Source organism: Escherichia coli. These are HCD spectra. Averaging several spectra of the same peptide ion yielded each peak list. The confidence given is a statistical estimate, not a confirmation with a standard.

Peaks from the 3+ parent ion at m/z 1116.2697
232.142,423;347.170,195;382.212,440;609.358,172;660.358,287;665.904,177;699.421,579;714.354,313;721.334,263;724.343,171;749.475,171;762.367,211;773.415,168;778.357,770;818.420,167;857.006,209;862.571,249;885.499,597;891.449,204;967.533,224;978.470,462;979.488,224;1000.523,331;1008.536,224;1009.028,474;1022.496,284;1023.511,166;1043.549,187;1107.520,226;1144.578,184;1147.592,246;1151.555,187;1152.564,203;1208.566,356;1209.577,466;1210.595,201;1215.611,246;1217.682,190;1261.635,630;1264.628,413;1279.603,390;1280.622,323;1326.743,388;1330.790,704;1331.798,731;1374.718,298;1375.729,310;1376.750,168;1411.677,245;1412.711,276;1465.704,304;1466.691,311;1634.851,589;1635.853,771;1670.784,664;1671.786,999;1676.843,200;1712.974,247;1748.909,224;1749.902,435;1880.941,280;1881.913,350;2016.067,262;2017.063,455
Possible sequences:
  HKGSILIISGGPGLPGIN(deam)PYINFDWPVTNLR	90%
PTMs: deamidation on N18; Formula: C156H240N40O42; Calculated mass: 3345.7874 Da; Order taken from the database: H1-I7, S9-G13, P15-I17, P19-Y20, P26-R31
Interpreted peaks: 609.358 -> b13 2+ | 665.904 -> b14 2+ | 699.421 -> y6 | 749.475 -> b7 | 857.006 -> b18 2+ | 862.571 -> b8 | 885.499 -> y7 | 1000.523 -> y8 | 1009.028 -> y17 2+ | 1147.592 -> y9 | 1217.682 -> b13 | 1261.635 -> y10 | 1330.790 -> b14 | 1331.798 -> b14 M+1 | 1374.718 -> y11 | 1375.729 -> y11 M+1 | 1376.750 -> y11 M+2 | 1634.851 -> y13 | 1635.853 -> y13 M+1 | 1712.974 -> b18 | 1749.902 -> y14 | 2017.063 -> y17